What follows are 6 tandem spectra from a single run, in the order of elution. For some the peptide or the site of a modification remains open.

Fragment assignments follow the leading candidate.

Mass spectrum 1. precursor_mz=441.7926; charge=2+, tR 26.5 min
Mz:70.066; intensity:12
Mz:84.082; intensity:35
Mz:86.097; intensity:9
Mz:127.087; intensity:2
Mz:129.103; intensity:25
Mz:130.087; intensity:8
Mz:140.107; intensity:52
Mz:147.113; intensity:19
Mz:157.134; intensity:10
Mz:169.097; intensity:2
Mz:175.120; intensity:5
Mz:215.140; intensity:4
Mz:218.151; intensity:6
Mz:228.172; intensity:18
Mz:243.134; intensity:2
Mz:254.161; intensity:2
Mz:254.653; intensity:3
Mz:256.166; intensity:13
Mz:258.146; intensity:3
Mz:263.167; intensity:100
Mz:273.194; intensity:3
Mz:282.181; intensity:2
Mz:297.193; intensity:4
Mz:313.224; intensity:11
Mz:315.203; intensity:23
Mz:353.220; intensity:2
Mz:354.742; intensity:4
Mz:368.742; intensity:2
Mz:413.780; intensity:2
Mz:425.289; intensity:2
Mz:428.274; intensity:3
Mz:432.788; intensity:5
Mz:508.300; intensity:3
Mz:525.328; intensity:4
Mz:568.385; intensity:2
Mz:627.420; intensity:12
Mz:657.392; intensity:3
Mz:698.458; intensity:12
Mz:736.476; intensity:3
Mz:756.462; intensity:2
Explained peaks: -
Hits: no reliable match

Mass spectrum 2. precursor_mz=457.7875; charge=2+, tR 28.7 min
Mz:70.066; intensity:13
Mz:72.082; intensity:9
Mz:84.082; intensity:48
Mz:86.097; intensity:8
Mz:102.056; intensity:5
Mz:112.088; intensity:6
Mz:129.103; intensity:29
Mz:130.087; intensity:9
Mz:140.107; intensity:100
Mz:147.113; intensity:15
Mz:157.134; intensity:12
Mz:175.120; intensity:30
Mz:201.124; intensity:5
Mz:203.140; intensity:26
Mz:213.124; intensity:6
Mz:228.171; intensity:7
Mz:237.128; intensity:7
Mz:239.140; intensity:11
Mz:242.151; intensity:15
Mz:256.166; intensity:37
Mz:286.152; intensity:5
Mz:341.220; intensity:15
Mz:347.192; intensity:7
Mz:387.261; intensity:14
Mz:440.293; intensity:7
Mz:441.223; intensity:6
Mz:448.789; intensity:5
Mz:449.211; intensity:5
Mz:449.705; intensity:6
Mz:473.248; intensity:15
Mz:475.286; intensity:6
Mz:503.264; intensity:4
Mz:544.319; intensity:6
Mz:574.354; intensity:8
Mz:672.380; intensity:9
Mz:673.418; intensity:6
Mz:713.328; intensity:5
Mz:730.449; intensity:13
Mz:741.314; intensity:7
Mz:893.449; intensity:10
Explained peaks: {"147.113": "y1", "347.192": "y3", "475.286": "y4", "574.354": "y5", "673.418": "y6", "730.449": "y7", "242.151": "b2", "341.220": "b3", "440.293": "b4", "129.103": "y1-18", "130.087": "y1-17", "157.134": "a1", "448.789": "p-18^2+", "256.166": "internal GVV", "72.082": "imm V", "84.082": "imm K-17", "102.056": "imm E"}
Hits: {"K(prop)GVVKAEK": "85%"}

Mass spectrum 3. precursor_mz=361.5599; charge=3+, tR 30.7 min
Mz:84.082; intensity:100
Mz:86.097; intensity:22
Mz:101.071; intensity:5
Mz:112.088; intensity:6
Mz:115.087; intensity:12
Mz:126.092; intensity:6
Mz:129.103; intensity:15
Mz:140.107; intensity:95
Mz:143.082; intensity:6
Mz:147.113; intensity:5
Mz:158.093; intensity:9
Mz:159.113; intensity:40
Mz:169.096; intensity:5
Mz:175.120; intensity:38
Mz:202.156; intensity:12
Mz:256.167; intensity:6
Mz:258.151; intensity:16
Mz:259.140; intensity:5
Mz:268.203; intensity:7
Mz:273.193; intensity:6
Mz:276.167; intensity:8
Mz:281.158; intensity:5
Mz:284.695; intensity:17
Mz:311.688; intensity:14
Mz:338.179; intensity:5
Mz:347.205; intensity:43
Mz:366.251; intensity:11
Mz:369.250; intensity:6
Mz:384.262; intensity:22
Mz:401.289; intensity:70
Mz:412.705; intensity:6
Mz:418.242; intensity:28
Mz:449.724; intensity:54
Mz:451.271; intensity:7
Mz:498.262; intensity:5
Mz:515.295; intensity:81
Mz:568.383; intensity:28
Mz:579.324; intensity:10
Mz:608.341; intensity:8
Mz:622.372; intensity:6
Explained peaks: {"175.120": "y1", "276.167": "y2", "347.205": "y3", "418.242": "y4", "515.295": "y5", "258.151": "y5^2+", "384.262": "b3", "568.383": "b4", "284.695": "b4^2+", "158.093": "y1-17", "259.140": "y2-17", "366.251": "b3-18", "84.082": "imm K-17", "112.088": "imm R-17"}
Hits: {"KAK(prop)K(prop)PAATR": "70%", "K(prop)AKK(prop)PAATR": "15%"}

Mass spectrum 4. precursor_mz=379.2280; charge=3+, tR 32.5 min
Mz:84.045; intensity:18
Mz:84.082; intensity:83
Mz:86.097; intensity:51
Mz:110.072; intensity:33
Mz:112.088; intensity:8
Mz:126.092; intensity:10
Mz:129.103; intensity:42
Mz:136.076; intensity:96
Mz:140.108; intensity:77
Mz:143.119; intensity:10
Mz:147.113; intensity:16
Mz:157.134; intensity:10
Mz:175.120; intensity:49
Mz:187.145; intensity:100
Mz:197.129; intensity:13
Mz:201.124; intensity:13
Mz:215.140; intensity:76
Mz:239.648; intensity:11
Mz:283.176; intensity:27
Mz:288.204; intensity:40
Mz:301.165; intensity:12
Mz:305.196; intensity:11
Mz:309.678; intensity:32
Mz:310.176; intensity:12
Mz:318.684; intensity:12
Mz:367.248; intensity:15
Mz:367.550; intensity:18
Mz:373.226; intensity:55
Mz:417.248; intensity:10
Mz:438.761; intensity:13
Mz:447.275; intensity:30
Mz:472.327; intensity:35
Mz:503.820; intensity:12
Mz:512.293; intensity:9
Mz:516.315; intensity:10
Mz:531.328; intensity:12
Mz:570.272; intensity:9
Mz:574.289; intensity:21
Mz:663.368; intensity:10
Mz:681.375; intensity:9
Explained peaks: {"175.120": "y1", "288.204": "y2", "472.327": "y3", "305.196": "y4^2+", "447.275": "y6^2+", "503.820": "y7^2+", "438.761": "y6-17^2+", "215.140": "a2", "373.226": "p-18^3+", "84.045": "imm E-18", "86.097": "imm L/I", "110.072": "imm H", "112.088": "imm R-17"}
Hits: {"EIRQHK(prop)LR": "90%"}

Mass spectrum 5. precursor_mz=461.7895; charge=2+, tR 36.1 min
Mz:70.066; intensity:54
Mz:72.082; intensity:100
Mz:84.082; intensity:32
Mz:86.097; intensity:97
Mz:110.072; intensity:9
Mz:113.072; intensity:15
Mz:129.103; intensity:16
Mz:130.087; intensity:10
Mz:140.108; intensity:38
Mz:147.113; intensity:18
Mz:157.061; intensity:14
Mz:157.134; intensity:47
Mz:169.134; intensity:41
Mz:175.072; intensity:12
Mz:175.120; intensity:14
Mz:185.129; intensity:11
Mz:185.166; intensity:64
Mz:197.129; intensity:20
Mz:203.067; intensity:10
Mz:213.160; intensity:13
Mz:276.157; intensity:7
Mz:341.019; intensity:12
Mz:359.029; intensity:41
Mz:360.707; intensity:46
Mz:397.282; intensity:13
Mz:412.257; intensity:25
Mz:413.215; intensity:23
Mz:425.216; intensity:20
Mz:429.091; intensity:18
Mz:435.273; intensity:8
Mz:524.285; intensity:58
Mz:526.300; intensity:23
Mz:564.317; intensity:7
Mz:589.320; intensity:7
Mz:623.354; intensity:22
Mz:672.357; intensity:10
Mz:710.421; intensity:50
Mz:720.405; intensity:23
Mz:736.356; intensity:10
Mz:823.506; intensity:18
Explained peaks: {"147.113": "y1", "276.157": "y2", "413.215": "y3", "526.300": "y4", "710.421": "y5", "823.506": "y6", "412.257": "y6^2+", "213.160": "b2", "397.282": "b3", "129.103": "y1-18", "130.087": "y1-17", "185.166": "a2", "435.273": "internal K(prop)IH", "564.317": "internal K(prop)IHE", "72.082": "imm V", "84.082": "imm K-17", "86.097": "imm L/I", "110.072": "imm H"}
Hits: {"VLK(prop)IHEK": "90%"}

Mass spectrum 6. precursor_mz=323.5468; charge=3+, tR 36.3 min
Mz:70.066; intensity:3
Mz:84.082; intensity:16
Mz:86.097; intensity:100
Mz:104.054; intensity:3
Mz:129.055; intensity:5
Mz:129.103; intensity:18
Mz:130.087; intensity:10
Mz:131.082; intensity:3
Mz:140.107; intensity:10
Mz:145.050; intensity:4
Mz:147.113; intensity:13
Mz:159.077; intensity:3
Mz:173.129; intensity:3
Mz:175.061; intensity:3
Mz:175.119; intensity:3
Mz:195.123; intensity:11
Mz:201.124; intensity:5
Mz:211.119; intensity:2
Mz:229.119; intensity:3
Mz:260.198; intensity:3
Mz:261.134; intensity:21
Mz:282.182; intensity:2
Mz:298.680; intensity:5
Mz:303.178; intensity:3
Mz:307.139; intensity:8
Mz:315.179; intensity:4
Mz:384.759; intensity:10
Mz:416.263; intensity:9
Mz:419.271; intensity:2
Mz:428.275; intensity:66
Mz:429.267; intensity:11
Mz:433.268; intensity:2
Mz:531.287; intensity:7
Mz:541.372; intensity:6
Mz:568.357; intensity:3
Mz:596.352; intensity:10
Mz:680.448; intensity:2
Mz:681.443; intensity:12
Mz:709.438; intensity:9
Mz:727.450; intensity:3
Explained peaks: {"147.113": "y1", "260.198": "y2", "541.372": "y4", "384.759": "y6^2+", "428.275": "y7^2+", "201.124": "b2", "709.438": "b6", "129.103": "y1-18", "130.087": "y1-17", "680.448": "y5-17", "419.271": "y7-18^2+", "173.129": "a2", "681.443": "a6", "131.082": "internal SA-28", "159.077": "internal SA", "282.182": "internal PK(prop)", "315.179": "internal SAR", "70.066": "imm P", "84.082": "imm K-17", "86.097": "imm L/I"}
Hits: {"LSARPK(prop)LK": "85%"}

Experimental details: The sample was sourced from Homo sapiens. For digestion, trypsin was used. The instrument was Q Exactive HF, and the fragmentation method was HCD.